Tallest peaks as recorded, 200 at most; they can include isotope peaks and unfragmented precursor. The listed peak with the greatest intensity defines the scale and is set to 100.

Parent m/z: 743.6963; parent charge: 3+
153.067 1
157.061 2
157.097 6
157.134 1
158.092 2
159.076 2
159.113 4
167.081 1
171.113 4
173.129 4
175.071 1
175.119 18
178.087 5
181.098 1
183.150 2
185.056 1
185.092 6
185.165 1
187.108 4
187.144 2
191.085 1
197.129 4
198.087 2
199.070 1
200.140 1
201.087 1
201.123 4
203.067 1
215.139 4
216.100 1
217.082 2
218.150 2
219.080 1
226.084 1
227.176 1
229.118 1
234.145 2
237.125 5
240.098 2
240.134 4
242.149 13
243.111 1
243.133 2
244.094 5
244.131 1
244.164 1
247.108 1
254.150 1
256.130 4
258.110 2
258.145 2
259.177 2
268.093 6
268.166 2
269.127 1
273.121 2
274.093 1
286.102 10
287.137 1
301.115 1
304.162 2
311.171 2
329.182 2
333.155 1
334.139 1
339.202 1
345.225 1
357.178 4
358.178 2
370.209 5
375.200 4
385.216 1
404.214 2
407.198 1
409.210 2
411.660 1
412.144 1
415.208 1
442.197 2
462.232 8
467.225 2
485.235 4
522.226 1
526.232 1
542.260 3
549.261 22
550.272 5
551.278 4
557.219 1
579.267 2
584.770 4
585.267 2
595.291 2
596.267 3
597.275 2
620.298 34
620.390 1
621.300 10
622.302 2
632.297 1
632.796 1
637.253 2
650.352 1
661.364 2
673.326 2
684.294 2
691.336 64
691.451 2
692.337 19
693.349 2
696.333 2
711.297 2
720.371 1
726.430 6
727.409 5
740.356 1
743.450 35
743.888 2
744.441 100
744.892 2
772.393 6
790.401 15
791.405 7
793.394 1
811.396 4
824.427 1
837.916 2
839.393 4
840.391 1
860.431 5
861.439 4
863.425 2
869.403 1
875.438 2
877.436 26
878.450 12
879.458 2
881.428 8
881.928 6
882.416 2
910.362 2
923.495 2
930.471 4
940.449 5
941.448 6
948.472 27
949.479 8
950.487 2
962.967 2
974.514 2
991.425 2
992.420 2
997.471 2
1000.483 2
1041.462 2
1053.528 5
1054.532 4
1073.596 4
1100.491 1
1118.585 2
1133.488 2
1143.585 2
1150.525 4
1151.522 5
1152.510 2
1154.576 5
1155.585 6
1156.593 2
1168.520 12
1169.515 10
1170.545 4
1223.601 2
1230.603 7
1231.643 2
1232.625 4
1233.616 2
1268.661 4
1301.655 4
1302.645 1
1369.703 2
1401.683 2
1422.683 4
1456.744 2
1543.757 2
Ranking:
* GALQDGPTADANGLASVAASSAER 0.99
Modified residues: none; Monoisotopic mass: 2228.0669 Da; Precursor error: +0.1 ppm; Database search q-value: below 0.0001; Source protein: [F-actin]-monooxygenase MICAL3 (Mical3, Q8CJ19); Protein positions: 843-866; Taxon: Mus musculus; Measured neutral mass: 2228.067 Da
What each peak is: y7 at 691.336, y6 at 620.298, y10 at 948.472, y9 at 877.436, y5 at 549.261, y7 isotope at 692.337, y1 at 175.119, y8 at 790.401, b3 at 242.149, b13 at 1168.520, b13 isotope at 1169.515, y6 isotope at 621.300, y10 isotope at 949.479, y4 at 462.232, y8 isotope at 791.405, y8-H2O at 772.393, internal-QD at 244.094, b4 at 370.209, b13-H2O isotope at 1151.522, y3 at 375.200, y13 at 1232.625, internal-GPT at 256.130, b9 at 811.396, internal-ASV-H2O at 240.134, internal-LQD at 357.178, internal-SV-CO at 159.113, y10-H2O at 930.471, b13-H2O at 1150.525, internal-SV at 187.108, internal-GL at 171.113, b5 at 485.235, b6 at 542.260, y2 at 304.162, b5-H2O at 467.225, internal-ASV at 258.145, internal-AS at 159.076, internal-GLAS at 329.182, y7-H2O at 673.326, y10 2nd isotope at 950.487, y1-NH3 at 158.092, internal-SS-H2O at 157.061, y12 at 1118.585, b11 at 997.471, internal-ADA at 258.110, internal-LQD isotope at 358.178, y6 2nd isotope at 622.302, internal-QDG at 301.115, internal-SS at 175.071, y2-NH3 at 287.137, b8 at 740.356, b9-H2O at 793.394, internal-QD-CO at 216.100, internal-AE at 201.087

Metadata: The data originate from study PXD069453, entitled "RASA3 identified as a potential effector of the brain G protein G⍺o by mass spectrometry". The sample was obtained from Mus musculus. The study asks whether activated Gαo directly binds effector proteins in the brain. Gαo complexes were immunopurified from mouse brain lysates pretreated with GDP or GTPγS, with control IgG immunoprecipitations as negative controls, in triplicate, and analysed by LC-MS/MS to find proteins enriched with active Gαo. Sample details: material: whole brain lysate immunoprecipitate; treatment: anti-Gαo IP, GTPγS; dose: 100 µM nucleotide; extract: gel plug in-gel tryptic digest. The digesting enzyme was trypsin. Tandem mass spectra were obtained on Q Exactive Plus.